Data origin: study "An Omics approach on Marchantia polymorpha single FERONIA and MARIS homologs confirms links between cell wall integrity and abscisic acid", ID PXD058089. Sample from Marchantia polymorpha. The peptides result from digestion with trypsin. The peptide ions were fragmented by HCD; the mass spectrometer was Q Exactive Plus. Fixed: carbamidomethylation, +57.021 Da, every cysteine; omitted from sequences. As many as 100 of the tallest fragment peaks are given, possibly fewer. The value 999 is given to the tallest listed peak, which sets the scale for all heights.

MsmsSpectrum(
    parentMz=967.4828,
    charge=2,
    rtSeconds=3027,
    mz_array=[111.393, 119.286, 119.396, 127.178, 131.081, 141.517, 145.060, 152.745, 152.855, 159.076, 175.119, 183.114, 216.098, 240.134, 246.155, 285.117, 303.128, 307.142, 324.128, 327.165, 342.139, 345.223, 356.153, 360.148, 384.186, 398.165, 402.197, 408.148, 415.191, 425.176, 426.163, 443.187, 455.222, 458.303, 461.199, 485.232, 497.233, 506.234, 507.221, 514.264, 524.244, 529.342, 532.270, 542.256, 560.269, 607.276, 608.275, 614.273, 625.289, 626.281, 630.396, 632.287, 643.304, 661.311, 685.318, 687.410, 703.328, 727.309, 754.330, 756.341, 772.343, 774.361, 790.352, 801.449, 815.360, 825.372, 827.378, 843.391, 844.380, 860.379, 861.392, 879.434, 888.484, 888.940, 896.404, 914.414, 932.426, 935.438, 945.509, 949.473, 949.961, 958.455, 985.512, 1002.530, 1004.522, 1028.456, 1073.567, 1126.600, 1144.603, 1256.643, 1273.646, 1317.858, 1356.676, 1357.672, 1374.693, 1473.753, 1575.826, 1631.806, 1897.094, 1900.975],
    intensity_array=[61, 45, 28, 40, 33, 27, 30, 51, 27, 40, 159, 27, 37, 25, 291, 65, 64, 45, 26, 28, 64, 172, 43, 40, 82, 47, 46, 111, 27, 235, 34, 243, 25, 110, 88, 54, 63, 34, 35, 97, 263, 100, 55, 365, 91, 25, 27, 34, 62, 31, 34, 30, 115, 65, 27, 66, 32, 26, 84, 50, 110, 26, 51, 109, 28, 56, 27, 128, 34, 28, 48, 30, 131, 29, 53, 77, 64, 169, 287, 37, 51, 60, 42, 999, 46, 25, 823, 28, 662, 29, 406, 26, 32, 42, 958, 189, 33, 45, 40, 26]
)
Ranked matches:
1. SAGSGTVTEAAGGSNGTALVAR (99%)
Molecular formula: C77H132N26O32; Explained intensity: 73%; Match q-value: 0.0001; Protein match: NAD(P)-binding domain-containing protein (AXG93_960s1210, A0A176VIE5); Residues: 147-168; Precursor neutral mass: 1932.951 Da
Ion assignments: 175.119 is y1, 246.155 is y2, 345.223 is y3, 458.303 is y4, 529.342 is y5, 630.396 is y6, 687.410 is y7, 801.449 is y8, 888.484 is y9, 945.509 is y10, 1002.530 is y11, 1073.567 is y12, 1144.603 is y13, 1273.646 is y14, 1374.693 is y15, 1473.753 is y16, 1631.806 is y18, 159.076 is b2, 216.098 is b3, 303.128 is b4, 360.148 is b5, 461.199 is b6, 560.269 is b7, 661.311 is b8, 790.352 is b9, 861.392 is b10, 932.426 is b11, 985.512 is y11-NH3, 1126.600 is y13-H2O, 1256.643 is y14-NH3, 1356.676 is y15-H2O, 1357.672 is y15-NH3, 879.434 is y20-H2O^2+, 285.117 is b4-H2O, 342.139 is b5-H2O, 443.187 is b6-H2O, 542.256 is b7-H2O, 643.304 is b8-H2O, 772.343 is b9-H2O, 843.391 is b10-H2O, 914.414 is b11-H2O, 1028.456 is b13-H2O, 131.081 is a2, 532.270 is a7, 145.060 is int GS